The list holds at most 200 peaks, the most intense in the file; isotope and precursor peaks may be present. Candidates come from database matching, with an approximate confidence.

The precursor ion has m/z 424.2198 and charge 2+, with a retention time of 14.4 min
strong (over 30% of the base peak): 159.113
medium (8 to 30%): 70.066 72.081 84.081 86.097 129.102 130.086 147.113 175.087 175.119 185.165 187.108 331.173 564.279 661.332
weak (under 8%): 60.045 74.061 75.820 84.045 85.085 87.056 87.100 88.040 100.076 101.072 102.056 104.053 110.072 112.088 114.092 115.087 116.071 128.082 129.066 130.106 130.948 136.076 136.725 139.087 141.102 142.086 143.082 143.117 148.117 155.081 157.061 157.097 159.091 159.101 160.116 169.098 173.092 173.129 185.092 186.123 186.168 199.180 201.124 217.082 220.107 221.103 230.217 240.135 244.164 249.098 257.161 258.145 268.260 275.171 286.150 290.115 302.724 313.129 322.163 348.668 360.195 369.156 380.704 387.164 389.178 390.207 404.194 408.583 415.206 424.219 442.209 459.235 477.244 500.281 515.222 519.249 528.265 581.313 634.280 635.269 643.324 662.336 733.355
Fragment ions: 147.11: y1; 275.17: y2; 477.24: y3; 564.28: y4; 661.33: y5; 331.17: y5^2+; 380.70: y6^2+; 187.11: b2; 129.10: y1-H2O; 130.09: y1-NH3; 257.16: y2-H2O; 258.15: y2-NH3; 459.24: y3-H2O; 643.32: y5-H2O; 322.16: y5-H2O^2+; 169.10: b2-H2O; 60.05: a1; 159.11: a2; 424.22: prec^2+; 157.10: PS-CO internal; 185.09: PS internal; 290.12: SW(ox) internal; 369.16: PSW(ox)-H2O internal; 387.16: PSW(ox) internal; 70.07: imm(P); 72.08: imm(V); 84.05: imm(Q-NH3); 84.08: imm(K-NH3); 101.07: imm(Q); 159.09: imm(W); 85.09: imm(K-NH3) 13C; 130.11: y1-H2O 13C; 148.12: y1 13C; 160.12: a2 13C; 662.34: y5 13C
Potential peptides:
- SVPSW(ox)QK (probable, 90%)
Theoretical neutral mass: 846.4236 Da | Mass error: +1.7 ppm | Intensity explained: 62% | Bonds covered: 6 of 6 | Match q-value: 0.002 | Source protein: Small ribosomal subunit protein uS15 (rps-13, P51404) | Residues: 21-27 | Species: Caenorhabditis elegans | Precursor neutral mass: 846.425 Da

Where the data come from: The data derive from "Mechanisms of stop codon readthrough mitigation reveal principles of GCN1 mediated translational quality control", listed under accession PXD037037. The study covers Caenorhabditis elegans and Homo sapiens. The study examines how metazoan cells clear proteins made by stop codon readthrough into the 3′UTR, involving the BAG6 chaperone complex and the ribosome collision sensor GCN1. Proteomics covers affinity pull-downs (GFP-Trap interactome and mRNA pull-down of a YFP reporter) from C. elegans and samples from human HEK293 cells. Digested with trypsin. The mass spectrometer used was Q Exactive HF, with HCD as the fragmentation method.